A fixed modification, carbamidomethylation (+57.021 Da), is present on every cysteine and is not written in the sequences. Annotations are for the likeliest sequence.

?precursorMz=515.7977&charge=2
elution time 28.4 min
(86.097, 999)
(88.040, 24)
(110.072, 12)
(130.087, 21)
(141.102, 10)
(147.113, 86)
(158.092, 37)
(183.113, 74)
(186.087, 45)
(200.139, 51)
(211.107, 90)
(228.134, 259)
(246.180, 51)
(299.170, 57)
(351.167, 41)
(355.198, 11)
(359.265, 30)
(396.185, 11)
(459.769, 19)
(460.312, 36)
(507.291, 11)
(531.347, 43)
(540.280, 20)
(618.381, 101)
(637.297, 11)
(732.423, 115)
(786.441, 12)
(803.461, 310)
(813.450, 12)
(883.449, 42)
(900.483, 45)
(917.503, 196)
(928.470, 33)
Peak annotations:
147.113,y1
246.180,y2
359.265,y3
460.312,y4
531.347,y5
618.381,y6
732.423,y7
803.461,y8
917.503,y9
228.134,b2
299.170,b3
130.087,y1-NH3
786.441,y8-NH3
900.483,y9-NH3
211.107,b2-NH3
396.185,b4-NH3
200.139,a2
158.092,int NA-CO
186.087,int NA
86.097,L/I immonium
Sequence: INANSATIVK [0.99]
Calculated mass: 1029.5819 Da; Error: -1.0 ppm; Intensity explained: 89%; Bonds covered: 9 of 9; Protein: Allophycocyanin subunit beta-18 (apcF, P74551); Location: 44-53; Specificity: one end was not made by the enzyme

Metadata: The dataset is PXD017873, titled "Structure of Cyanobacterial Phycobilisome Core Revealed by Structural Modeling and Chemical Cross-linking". Taxon: Synechocystis sp. PCC 6803 substr. GT-S. Recorded for this sample: treatment: BS3 chemical cross-linking. The digesting enzyme was trypsin. MS instrument: Q Exactive HF.